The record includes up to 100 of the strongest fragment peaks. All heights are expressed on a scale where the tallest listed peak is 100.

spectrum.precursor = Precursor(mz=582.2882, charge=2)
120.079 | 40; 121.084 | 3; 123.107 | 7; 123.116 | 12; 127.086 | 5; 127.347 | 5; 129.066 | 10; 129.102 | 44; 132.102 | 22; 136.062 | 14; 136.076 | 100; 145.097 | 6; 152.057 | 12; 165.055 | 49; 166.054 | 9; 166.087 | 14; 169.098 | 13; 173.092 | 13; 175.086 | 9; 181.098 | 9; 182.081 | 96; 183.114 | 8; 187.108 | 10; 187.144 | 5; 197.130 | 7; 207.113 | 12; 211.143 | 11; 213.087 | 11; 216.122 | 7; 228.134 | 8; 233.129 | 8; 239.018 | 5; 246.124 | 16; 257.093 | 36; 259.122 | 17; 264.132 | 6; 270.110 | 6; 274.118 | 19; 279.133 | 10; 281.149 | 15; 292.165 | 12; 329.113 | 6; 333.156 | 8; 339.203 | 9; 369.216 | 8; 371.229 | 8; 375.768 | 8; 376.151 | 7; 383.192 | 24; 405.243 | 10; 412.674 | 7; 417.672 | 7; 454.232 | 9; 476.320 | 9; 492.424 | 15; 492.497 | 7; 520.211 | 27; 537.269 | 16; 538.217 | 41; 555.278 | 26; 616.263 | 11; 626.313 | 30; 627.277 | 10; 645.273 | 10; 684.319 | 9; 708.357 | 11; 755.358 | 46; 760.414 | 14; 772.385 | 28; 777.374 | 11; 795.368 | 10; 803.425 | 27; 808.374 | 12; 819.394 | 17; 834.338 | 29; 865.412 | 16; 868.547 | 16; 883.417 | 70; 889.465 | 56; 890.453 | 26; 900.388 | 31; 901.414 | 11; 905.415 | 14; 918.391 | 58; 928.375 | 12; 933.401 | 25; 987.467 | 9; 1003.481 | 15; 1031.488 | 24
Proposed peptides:
  APAVDTAEQVY (99%)
Modifications: none; Mass error: +9.6 ppm; Intensity explained: 29%; Bonds covered: 8 of 10; Protein match: 26S proteasome non-ATPase regulatory subunit 14 (PSMD14, O00487); Protein positions: 22-32; Organism: Homo sapiens; Neutral mass: 1162.562 Da; Order not shown by the fragments: A1-P2, A3-V4
Interpreted peaks:
136.076 → Y immonium
169.098 → b2
182.081 → y1
281.149 → y2
339.203 → b4
383.192 → internal-PAVD
454.232 → b5
537.269 → b6-H2O
555.278 → b6
626.313 → b7
755.358 → b8
865.412 → b9-H2O
883.417 → b9

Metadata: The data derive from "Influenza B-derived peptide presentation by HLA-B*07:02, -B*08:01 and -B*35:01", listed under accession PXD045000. This one is from Homo sapiens. No enzymatic digestion preceded the measurement of these peptides. The peptides were measured on Q Exactive.